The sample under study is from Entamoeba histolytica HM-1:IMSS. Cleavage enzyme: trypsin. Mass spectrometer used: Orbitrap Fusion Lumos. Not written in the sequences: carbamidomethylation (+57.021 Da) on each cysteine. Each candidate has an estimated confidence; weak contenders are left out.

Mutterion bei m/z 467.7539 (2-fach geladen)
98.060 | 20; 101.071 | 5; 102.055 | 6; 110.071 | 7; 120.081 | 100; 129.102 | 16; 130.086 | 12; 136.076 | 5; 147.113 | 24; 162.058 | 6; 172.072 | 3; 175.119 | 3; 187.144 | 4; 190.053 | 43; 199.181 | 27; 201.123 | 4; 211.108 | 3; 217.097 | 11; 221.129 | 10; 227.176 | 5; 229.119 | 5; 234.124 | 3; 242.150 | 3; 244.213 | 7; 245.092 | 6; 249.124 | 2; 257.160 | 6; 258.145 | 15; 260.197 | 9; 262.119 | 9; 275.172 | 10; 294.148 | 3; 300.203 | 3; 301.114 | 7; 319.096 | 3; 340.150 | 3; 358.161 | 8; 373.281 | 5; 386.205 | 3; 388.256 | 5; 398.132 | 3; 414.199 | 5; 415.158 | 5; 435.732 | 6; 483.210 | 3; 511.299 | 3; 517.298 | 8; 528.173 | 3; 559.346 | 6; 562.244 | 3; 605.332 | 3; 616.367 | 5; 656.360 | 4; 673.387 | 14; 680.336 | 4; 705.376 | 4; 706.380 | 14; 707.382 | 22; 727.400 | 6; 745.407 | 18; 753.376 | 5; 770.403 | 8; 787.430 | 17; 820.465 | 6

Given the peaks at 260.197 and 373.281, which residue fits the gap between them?
Between the peaks lies a gap of 113.084, matching leucine or isoleucine (L/I), for which the residue mass is 113.084.

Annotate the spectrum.
147.113 is y1 +K; 260.197 is y2 +I; 373.281 is y3 +I; 559.346 is y5 +GE; 673.387 is y6 +N; 787.430 is y7 +N; 262.119 is b2 +FN; 129.102 is y1-H2O; 130.086 is y1-NH3; 656.360 is y6-NH3; 770.403 is y7-NH3; 245.092 is b2-NH3; 234.124 is a2; 301.114 is int. NGE; 414.199 is int. NGEI; 415.158 is int. NNGE; 102.055 is Imm-E; 120.081 is Imm-F

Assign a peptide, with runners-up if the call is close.
1) FNNGEIIK: secure

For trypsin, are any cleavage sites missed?
There are none.

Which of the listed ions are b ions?
b2.

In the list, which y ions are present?
y1, y2, y3, y5, y6 and y7.

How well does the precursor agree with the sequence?
The calculated m/z is 467.7533, so the error is +1.4 ppm.